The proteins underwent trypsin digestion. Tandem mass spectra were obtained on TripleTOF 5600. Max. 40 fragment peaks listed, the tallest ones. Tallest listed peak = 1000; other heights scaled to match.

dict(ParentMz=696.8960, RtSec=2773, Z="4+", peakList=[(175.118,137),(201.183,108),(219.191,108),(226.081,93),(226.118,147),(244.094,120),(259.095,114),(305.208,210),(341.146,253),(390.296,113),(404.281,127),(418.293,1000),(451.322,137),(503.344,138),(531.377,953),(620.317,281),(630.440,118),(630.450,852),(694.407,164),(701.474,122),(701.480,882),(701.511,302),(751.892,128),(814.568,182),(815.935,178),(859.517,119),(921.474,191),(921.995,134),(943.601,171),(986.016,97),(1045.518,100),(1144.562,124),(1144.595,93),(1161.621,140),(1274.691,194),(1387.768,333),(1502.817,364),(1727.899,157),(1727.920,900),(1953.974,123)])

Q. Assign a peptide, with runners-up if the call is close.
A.
1. (itraq8)-IIVAIENPQDIIVQSARPYGQR - 0.99

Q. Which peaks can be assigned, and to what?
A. 175.118: y1, 226.081: int. EN-18, 226.118: int. PQ, 244.094: int. EN, 341.146: int. ENP, 390.296: a1, 418.293: b1, 531.377: b2, 620.317: y5, 630.450: b3, 694.407: y12^2, 701.480: b4, 814.568: b5, 815.935: y14^2, 921.474: y16^2, 943.601: b6, 986.016: y17^2, 1045.518: y9-17, 1144.595: y10-17, 1161.621: y10, 1274.691: y11, 1387.768: y12, 1502.817: y13, 1727.920: y15, 1953.974: y17-17